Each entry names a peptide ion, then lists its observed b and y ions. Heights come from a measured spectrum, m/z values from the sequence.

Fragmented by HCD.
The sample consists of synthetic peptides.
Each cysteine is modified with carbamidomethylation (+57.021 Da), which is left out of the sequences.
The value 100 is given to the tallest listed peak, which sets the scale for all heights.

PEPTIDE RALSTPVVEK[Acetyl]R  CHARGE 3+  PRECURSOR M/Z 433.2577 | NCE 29
175.1190 7.0 y1
228.1455 1.0 b2
287.1714 6.0 y4++
313.6847 2.0 b6++
341.2296 4.0 b3
345.2245 22.0 y2
385.2320 19.0 y6++
428.2616 8.0 b4
474.2671 36.0 y3
529.3093 76.0 b5
562.3271 1.0 b10++
573.3355 100.0 y4
672.4039 28.0 y5
725.4304 16.0 b7
769.4567 16.0 y6
824.4988 1.0 b8

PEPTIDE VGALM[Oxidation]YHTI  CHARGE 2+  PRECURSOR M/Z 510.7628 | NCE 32
132.1019 6.0 y1
157.0972 79.0 b2
228.1343 42.0 b3
233.1496 11.0 y2
341.2183 4.0 b4
370.2085 40.0 y3
394.6916 3.0 b7++
397.1993 21.0 y6++
432.7178 5.0 y7++
445.2155 3.0 b8++
488.2537 4.0 b5
533.2719 26.0 y4
680.3073 59.0 y5
788.3760 4.0 b7
793.3913 34.0 y6
864.4284 22.0 y7
921.4499 100.0 y8

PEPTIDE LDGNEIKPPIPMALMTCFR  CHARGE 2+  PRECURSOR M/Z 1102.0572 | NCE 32
175.1190 2.0 y1
229.1183 2.0 b2
400.1827 2.0 b4
529.2253 16.0 b5
642.3093 6.0 b6
717.3588 23.0 y12++
770.4043 3.0 b7
781.4062 7.0 y13++
827.3903 2.0 y6
837.9482 2.0 y14++
867.4570 2.0 b8
902.4695 1.0 y15++
988.0018 5.0 y17++
1029.4679 1.0 y8
1126.5206 14.0 y9
1239.6046 1.0 y10
1336.6575 11.0 y11
1433.7102 100.0 y12
1561.8052 11.0 y13
1674.8893 2.0 y14

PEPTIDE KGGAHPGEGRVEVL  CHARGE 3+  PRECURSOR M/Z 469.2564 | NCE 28
132.1019 7.3 y1
226.1242 4.9 b5++
303.1613 4.9 b7++
451.2412 43.9 b5
478.2640 100.0 y9++
588.2994 9.8 b12++
610.8228 4.9 y12++
637.8336 12.2 b13++
639.3335 61.0 y13++
672.4039 4.9 y6
801.4465 4.9 y7
858.4680 9.8 y8
955.5208 12.2 y9

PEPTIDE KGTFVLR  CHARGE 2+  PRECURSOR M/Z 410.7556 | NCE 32
175.1190 16.0 y1
186.1237 5.0 b2
287.1714 1.0 b3
288.2030 5.0 y2
387.2714 7.0 y3
533.3082 1.0 b5
534.3398 15.0 y4
635.3875 25.0 y5
692.4090 100.0 y6

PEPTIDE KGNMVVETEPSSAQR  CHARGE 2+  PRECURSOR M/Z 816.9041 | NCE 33
175.1190 16.0 y1
186.1237 3.0 b2
300.1666 9.0 b3
303.1775 4.0 y2
431.2071 13.0 b4
461.2467 3.0 y4
530.2755 28.0 b5
629.3439 18.0 b6
645.3315 76.0 y6
758.3865 10.0 b7
774.3741 16.0 y7
859.4342 4.0 b8
875.4218 47.0 y8
988.4768 10.0 b9
1004.4644 72.0 y9
1085.5295 4.0 b10
1103.5327 100.0 y10
1202.6012 33.0 y11
1333.6416 10.0 y12
1447.6846 4.0 y13
1504.7061 14.0 y14

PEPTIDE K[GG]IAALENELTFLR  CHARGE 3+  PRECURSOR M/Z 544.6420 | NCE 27
175.1190 5.0 y1
268.6632 3.0 y4++
288.2030 7.0 y2
325.2052 2.0 y5++
356.2292 8.0 b2
370.7187 3.0 b6++
427.2664 4.0 b3
427.7402 4.0 b7++
435.2714 32.0 y3
446.7480 1.0 y7++
492.2614 13.0 b8++
498.3035 14.0 b4
511.2693 1.0 y8++
536.3191 100.0 y4
599.3273 3.0 b10++
611.3875 28.0 b5
649.4032 57.0 y5
740.4301 26.0 b6
778.4457 13.0 y6
854.4730 16.0 b7
892.4887 12.0 y7
983.5156 25.0 b8
1021.5313 2.0 y8
1096.5997 1.0 b9

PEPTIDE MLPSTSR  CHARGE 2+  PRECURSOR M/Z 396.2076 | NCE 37
175.1190 28.0 y1
262.1510 7.0 y2
274.1454 21.0 y5++
363.1987 21.0 y3
450.2307 94.0 y4
530.2643 14.0 b5
547.2834 100.0 y5
660.3675 3.0 y6

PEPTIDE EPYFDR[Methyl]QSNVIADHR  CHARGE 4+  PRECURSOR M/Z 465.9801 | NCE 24
156.5926 4.0 y2++
175.1190 6.0 y1
249.6246 9.0 y4++
306.1666 20.0 y5++
312.1779 46.0 y2
355.7008 5.0 y6++
403.8864 9.0 y10+++
412.7223 2.0 y7++
427.2048 15.0 y3
442.2287 60.0 y11+++
456.2383 9.0 y8++
491.2515 87.0 y12+++
498.2419 100.0 y4
520.2676 2.0 y9++
545.6060 76.0 y13+++
576.2595 5.0 b9++
611.3260 53.0 y5
625.7936 5.0 b10++
662.8395 4.0 y11++
710.3944 8.0 y6
736.3737 5.0 y12++

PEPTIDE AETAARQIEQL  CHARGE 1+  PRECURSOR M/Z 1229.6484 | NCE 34
201.0870 12.1 b2
302.1347 21.2 b3
373.1718 27.3 b4
444.2089 24.2 b5
600.3100 100.0 b6
728.3686 18.2 b7
786.4468 12.1 y6
841.4526 18.2 b8
857.4839 15.1 y7
928.5211 15.1 y8
970.4952 97.0 b9
1029.5687 84.9 y9
1098.5538 42.4 b10

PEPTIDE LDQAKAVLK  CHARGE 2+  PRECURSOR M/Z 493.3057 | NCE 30
147.1128 60.0 y1
229.1183 28.0 b2
260.1969 25.0 y2
357.1768 20.0 b3
359.2653 7.0 y3
363.7109 2.0 b7++
379.2502 46.0 y7++
428.2140 7.0 b4
430.3024 16.0 y4
436.7636 100.0 y8++
556.3090 4.0 b5
558.3973 21.0 y5
627.3461 14.0 b6
629.4344 45.0 y6
726.4145 31.0 b7
757.4930 31.0 y7
839.4985 21.0 b8
872.5200 34.0 y8

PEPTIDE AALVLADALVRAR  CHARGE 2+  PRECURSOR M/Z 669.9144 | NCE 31
143.0815 6.0 b2
175.1190 20.0 y1
246.1561 7.0 y2
256.1656 62.0 b3
343.2270 100.0 y6++
355.2340 51.0 b4
400.7405 4.0 y7++
402.2572 3.0 y3
436.2591 6.0 y8++
468.3181 16.0 b5
492.8011 12.0 y9++
501.3256 4.0 y4
539.3552 7.0 b6
542.3353 14.0 y10++
598.8773 19.0 y11++
634.3959 7.0 y12++
654.3821 16.0 b7
685.4468 54.0 y6
800.4737 16.0 y7
871.5108 23.0 y8
984.5949 22.0 y9
1083.6633 5.0 y10
1093.6729 6.0 b11
1164.7100 9.0 b12

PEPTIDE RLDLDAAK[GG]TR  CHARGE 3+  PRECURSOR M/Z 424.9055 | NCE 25
175.1190 6.0 y1
259.6559 8.0 y3++
270.1924 2.0 b2
276.1666 42.0 y2
295.1745 20.0 y4++
307.1689 5.0 b5++
330.6930 17.0 y5++
342.6874 4.0 b6++
385.2194 38.0 b3
388.2065 3.0 y6++
444.7485 1.0 y7++
498.3035 34.0 b4
518.3045 74.0 y3
589.3416 58.0 y4
613.3304 100.0 b5
660.3787 29.0 y5
684.3675 52.0 b6
755.4046 14.0 b7
775.4057 8.0 y6

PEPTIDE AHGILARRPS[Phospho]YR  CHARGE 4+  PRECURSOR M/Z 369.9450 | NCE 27
175.1190 32.0 y1
209.1033 93.0 b2
266.1248 12.0 b3
292.5156 8.0 b8+++
338.1823 25.0 y2
379.2088 13.0 b4
404.5518 6.0 y9+++
423.5590 100.0 y10+++
469.2453 25.0 y11+++
493.2400 7.0 y7++
549.7820 22.0 y8++
634.8348 18.0 y10++